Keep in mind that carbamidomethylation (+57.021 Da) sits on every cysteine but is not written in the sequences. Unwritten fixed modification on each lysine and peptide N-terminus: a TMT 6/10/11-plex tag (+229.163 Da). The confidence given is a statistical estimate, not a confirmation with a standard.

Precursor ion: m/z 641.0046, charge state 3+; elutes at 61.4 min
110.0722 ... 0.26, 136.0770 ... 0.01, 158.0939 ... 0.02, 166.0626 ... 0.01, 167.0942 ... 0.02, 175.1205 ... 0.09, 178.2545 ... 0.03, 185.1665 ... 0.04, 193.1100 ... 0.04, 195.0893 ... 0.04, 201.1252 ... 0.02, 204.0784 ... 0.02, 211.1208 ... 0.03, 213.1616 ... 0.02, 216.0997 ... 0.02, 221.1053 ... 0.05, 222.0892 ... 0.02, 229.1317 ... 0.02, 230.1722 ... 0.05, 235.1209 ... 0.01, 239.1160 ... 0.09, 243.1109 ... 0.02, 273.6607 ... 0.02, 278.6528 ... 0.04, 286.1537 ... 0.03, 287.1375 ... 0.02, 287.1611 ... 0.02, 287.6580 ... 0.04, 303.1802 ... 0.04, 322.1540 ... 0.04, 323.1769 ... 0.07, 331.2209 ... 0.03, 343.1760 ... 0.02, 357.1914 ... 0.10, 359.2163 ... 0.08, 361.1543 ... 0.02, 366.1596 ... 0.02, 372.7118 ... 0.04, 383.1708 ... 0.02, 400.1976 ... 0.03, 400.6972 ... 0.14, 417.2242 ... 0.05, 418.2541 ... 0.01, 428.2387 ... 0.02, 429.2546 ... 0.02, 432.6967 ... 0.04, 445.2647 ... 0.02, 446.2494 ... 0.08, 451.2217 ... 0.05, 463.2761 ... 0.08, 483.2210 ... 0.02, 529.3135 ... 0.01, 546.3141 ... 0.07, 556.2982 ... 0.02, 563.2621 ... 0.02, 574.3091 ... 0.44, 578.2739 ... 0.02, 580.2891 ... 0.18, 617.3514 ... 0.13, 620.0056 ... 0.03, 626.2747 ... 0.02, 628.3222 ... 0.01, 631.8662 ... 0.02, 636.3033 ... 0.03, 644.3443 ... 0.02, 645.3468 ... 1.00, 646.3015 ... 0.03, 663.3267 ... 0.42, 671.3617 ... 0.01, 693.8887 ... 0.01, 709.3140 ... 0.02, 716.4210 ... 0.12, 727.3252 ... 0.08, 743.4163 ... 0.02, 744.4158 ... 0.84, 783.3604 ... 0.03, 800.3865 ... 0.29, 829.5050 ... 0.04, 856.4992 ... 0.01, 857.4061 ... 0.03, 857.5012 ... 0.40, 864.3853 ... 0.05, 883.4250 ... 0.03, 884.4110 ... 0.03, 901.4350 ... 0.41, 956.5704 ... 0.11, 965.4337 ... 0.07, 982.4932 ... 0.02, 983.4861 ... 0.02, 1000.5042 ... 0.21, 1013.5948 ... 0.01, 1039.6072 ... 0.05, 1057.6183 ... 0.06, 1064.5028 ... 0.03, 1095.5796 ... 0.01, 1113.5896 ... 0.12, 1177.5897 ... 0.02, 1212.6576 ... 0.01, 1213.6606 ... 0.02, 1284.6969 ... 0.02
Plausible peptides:
#1 ESQAVLVTHM(ox)YNQR: confident, 99%
Modified residues: oxidation on M10 | Formula: C79[13C]4H134N23[15N]O26S | Error: +10.1 ppm | Explained intensity: 84% | Backbone bonds with an ion: 13 of 13 | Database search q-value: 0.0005 | Protein match: Flagellar hook-associated protein 1 (flgK, B8FTW0) | Neutral mass: 1919.992 Da
Fragment assignments:
y1	175.1205
y2	303.1802
y3	417.2242
y4	580.2891
y5	727.3252
y6	864.3853
y6++	432.6967
y7	965.4337
y7++	483.2210
y8	1064.5028
y9	1177.5897
b1	359.2163
b2	446.2494
b3	574.3091
b4	645.3468
b5	744.4158
b6	857.5012
b7	956.5704
b8	1057.6183
b10++	671.3617
y1-NH3	158.0939
y2-NH3	286.1537
y3-NH3	400.1976
y4-NH3	563.2621
y5-CH4SO	663.3267
y6-CH4SO	800.3865
y6-CH4SO++	400.6972
y7-CH4SO	901.4350
y7-CH4SO++	451.2217
y8-CH4SO	1000.5042
y9-CH4SO	1113.5896
y10-CH4SO	1212.6576
b2-H2O	428.2387
b3-H2O	556.2982
b4-NH3	628.3222
b8-H2O	1039.6072
a1	331.2209
a2	418.2541
a3	546.3141
a4	617.3514
a5	716.4210
a6	829.5050
VL-CO internal	185.1665
VT internal	201.1252
TH-CO internal	211.1208
VL internal	213.1616
SQ internal	216.0997
TH-H2O internal	221.1053
TH internal	239.1160
NQ internal	243.1109
SQA internal	287.1375
imm H	110.0722
imm Y	136.0770
intact tag	230.1722

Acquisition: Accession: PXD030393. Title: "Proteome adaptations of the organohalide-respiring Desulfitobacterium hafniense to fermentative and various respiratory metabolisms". The sample analysed here came from Desulfitobacterium hafniense DCB-2. The protein sample was treated with trypsin for digestion. Acquisition: HCD on Orbitrap Fusion Lumos.